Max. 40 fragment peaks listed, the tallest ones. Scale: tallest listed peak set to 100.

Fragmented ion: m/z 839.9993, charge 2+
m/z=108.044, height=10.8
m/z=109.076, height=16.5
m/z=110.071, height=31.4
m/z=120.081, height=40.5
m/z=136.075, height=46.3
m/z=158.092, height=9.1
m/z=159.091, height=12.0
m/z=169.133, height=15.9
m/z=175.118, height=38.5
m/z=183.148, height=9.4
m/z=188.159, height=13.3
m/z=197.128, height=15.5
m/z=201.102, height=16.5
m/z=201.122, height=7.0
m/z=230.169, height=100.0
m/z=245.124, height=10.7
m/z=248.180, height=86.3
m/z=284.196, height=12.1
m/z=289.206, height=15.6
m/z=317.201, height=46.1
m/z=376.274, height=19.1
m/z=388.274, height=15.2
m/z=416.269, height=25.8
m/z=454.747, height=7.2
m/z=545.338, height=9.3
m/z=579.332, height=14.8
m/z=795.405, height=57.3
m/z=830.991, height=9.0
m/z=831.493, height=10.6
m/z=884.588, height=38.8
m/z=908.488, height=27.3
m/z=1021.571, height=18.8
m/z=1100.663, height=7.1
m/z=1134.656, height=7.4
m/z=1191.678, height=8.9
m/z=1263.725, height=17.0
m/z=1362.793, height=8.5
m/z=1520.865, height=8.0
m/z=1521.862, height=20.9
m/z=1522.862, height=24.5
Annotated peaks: [(175.12, "y1"), (545.34, "y5"), (884.59, "y8"), (1100.66, "y10"), (1263.73, "y11"), (1362.79, "y12"), (317.20, "b1"), (416.27, "b2"), (579.33, "b3"), (795.41, "b5"), (908.49, "b6"), (1021.57, "b7"), (1134.66, "b8"), (1191.68, "b9"), (158.09, "y1-17"), (245.12, "y2-17"), (289.21, "a1"), (388.27, "a2"), (830.99, "precursor-18(2+)"), (201.12, "internal LS"), (284.20, "internal LLG"), (136.08, "Y immonium"), (230.17, "intact tag"), (831.49, "precursor-18(2+) M+1")]
Candidates, best first:
#1 (+229.16)-SVYTDILLGLLSR (firm, 99%)
Calculated mass: 1677.9868 Da | Error: -1.6 ppm | Matched intensity: 62% | Bonds covered: 9 of 12 | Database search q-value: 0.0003 | Taxon: Mus musculus | Precursor neutral mass: 1677.984 Da | Order not shown by the fragments: T4-D5, L10-S12

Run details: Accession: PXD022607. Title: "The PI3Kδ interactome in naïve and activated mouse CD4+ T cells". The analysed material came from Mus musculus. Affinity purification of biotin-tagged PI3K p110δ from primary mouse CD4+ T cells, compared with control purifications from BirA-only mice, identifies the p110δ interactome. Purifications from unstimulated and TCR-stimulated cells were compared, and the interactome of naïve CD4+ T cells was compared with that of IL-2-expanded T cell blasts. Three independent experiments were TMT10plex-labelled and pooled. Conditions of this sample: material: CD4+ T cell blasts; extract: streptavidin affinity purification; mixed: p110δ-AviTag vs control pull-down, unstimulated vs TCR-stimulated. The proteins underwent trypsin digestion. Mass spectrometer Q Exactive Plus, fragmentation HCD.